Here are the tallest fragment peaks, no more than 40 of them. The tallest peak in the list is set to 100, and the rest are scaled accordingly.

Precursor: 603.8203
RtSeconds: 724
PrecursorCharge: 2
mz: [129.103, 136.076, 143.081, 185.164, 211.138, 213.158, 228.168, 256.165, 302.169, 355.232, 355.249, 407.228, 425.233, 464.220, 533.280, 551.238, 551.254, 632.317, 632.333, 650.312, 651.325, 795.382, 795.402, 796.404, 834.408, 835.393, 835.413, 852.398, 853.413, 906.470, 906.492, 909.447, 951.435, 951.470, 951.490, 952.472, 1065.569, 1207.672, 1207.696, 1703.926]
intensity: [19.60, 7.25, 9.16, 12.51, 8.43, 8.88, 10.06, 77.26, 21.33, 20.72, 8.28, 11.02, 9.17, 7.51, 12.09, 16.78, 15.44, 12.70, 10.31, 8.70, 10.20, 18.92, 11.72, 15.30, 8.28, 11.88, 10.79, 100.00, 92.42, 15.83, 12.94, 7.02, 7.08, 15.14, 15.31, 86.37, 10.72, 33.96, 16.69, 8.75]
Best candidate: AAIVGYKDSPSV, 0.99
Modified residues: none
Molecular formula: C54H87N13O18
Mass error: -2.6 ppm
Bonds covered: 6 of 11
Source protein: Profilin-1 (PFN1, P07737)
Residues the ladder does not order: K7-S9, P10-V12
Peaks accounted for:
136.076	imm(Y)
143.081	b2
228.168	a3
256.165	b3
302.169	y3
355.232	b4
632.317	y6
795.382	y7
834.408	y8-H2O
852.398	y8
853.413	y8 M+1
951.470	y9

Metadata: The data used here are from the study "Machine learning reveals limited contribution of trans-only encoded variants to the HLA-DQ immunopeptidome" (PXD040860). Sample: Homo sapiens. Sample conditions: run type: fraction series; strain: IHW09004; material: HLA-homozygous B lymphoblastoid cells; medium: RPMI with 15% fetal bovine serum and sodium pyruvate; extract: HLA-DQ-bound peptides (SPVL3 antibody affinity eluate); fraction: RP-HPLC fraction 18. No digest: the peptides were measured without adding a protease. For these measurements the instrument was TripleTOF 5600.